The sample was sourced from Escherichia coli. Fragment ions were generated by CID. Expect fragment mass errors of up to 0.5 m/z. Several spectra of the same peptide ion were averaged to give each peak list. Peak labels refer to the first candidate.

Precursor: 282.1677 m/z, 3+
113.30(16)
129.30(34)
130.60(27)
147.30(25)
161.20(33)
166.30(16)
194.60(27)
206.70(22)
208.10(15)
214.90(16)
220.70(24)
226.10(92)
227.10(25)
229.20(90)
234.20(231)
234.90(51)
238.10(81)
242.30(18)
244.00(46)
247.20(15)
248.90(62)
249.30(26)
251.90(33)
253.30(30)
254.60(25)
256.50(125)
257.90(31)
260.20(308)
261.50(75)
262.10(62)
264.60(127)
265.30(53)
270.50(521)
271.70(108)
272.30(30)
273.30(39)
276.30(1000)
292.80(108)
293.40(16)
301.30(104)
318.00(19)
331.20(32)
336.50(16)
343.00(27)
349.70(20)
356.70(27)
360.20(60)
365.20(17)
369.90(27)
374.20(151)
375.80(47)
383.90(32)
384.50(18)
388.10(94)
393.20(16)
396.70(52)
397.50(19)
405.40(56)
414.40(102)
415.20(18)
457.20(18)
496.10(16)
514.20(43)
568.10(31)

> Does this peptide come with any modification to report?
No reportable modification.

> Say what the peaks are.
276.30 (precursor-H2O+++); 260.20 (y2); 301.30 (y6++); 388.10 (y4); 226.10 (b2-H2O); 229.20 (b4++); 244.00 (b2); 514.20 (b5); 331.20 (y3); 194.60 (y4++); 343.00 (b3)

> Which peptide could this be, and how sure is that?
DKVNGALK
Chance of being right: 0.99
Other candidates: -

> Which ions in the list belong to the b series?
b2, b3, b4 and b5.

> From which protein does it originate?
Glutamine-binding periplasmic protein (glnH, P0AEQ3), residues 220 to 227.

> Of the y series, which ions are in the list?
y2, y3, y4 and y6.

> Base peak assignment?
The peak at m/z 276.30 is precursor-H2O+++: the whole peptide after loss of water.